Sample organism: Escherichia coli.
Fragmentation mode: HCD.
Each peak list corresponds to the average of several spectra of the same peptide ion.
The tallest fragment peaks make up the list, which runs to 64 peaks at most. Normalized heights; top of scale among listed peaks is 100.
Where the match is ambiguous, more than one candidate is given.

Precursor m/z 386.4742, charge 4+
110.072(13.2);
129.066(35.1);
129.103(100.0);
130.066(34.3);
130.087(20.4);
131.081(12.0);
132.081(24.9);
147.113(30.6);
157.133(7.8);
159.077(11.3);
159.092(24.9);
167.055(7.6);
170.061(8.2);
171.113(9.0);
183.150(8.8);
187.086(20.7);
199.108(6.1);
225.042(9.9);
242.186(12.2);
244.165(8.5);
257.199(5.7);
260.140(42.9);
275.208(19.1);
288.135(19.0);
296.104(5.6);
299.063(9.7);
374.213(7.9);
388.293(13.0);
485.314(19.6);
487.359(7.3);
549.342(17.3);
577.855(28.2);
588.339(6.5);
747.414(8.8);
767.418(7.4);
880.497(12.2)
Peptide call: TWTGQGRTPAVIKK (confident, 99%)
Mods: none
Monoisotopic mass: 1541.8678 Da
Intensity explained: 55%
Protein: DNA-binding protein H-NS (hns, P0ACF8)
Residues: 108-121
Taxon: Escherichia coli
Order not shown by the fragments: T1-W2, G6-A10
Fragment annotation:
ion	m/z
y1-H2O	129.103
y1-NH3	130.087
y1	147.113
imm. W	159.092
y2-H2O	257.199
a2	260.140
y2	275.208
b2	288.135
y3	388.293
y9 2+	485.314
y4	487.359
y10 2+	549.342
y11 2+	577.855